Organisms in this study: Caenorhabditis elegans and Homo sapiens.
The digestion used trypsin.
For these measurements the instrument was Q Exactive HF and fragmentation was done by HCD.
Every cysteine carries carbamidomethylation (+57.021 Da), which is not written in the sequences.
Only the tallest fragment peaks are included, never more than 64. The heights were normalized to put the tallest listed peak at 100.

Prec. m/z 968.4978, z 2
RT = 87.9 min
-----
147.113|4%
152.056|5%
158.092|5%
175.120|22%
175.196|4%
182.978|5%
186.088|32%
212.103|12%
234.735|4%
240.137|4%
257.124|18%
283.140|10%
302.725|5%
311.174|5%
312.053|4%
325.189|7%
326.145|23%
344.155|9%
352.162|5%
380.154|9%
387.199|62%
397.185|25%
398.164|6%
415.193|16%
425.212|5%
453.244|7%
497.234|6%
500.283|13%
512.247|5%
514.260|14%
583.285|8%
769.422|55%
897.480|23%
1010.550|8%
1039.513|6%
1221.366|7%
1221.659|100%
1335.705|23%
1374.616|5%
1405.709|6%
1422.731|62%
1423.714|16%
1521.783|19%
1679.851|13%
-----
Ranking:
1. NAASAVSNPNIQPTAIPDR	0.99
Theoretical neutral mass: 1934.9810 Da
Mass error: +0.0 ppm
Explained intensity: 85%
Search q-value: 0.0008
Source protein: WD_REPEATS_REGION domain-containing protein (sec-31, G5EFY6)
Protein positions: 477-495
Measured neutral mass: 1934.981 Da
Order not fixed by the main ion series: N1-A2, P9-N10, P13-A15, P17-D18
Peak assignments:
y1 175.120
y3 387.199
y4 500.283
y7 769.422
y8 897.480
y9 1010.550
y11 1221.659
y12 1335.705
y13 1422.731
y14 1521.783
y16 1679.851
b2 186.088
b3 257.124
b4 344.155
b5 415.193
b6 514.260
b11 1039.513
y13-NH3 1405.709
b4-H2O 326.145
b5-H2O 397.185
b5-NH3 398.164
b6-NH3 497.234
b7-H2O 583.285
a2 158.092
int NP 212.103
int PNI 325.189
int PNIQ 453.244